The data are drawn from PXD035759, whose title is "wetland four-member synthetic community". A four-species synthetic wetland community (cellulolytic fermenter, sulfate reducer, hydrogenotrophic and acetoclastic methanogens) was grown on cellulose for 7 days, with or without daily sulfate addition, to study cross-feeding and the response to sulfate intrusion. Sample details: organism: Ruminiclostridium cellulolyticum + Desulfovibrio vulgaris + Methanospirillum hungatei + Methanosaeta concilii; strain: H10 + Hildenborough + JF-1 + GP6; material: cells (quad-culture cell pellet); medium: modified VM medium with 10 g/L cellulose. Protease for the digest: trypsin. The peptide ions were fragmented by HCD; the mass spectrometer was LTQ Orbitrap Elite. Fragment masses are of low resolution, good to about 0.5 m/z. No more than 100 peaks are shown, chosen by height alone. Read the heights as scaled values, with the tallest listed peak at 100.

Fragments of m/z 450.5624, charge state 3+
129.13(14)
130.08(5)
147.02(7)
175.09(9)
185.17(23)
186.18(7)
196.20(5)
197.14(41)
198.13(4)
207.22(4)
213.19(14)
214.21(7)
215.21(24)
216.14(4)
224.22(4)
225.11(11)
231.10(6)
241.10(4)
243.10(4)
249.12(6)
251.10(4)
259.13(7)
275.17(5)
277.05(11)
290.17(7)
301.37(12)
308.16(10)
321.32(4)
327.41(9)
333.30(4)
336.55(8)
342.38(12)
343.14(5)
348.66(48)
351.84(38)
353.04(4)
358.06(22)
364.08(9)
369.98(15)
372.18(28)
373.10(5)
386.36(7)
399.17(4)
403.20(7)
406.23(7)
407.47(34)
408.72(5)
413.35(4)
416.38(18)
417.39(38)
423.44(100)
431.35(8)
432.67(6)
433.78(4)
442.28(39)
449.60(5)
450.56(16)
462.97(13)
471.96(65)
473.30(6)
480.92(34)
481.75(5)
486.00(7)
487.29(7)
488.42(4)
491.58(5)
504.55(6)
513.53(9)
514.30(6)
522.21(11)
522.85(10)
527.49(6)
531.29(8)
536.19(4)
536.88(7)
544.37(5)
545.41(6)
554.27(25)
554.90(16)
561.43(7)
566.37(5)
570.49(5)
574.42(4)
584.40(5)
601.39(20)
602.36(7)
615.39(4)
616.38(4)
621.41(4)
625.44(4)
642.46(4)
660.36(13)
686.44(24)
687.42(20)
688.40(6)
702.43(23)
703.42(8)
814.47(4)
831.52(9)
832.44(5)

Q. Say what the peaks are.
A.
- 147.02: y1 +K
- 275.17: y3 +AG
- 431.35: y4 +R
- 544.37: y5 +L
- 601.39: y6 +G
- 301.37: y6++
- 702.43: y7 +T
- 351.84: y7++
- 831.52: y8 +E
- 416.38: y8++
- 480.92: y9++ +E
- 554.27: y10++ +M[+15.9949]
- 369.98: y10+++
- 243.10: b2 +EL
- 129.13: y1-H2O
- 225.11: b2-H2O
- 372.18: b3-H2O
- 215.21: a2
- 407.47: y8-H2O++ or y11+++
- 373.10: b3-H2O 13C
- 703.42: y7 13C
- 832.44: y8 13C

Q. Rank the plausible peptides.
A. {"ELM[+15.9949]EETGLRAGK": "high"}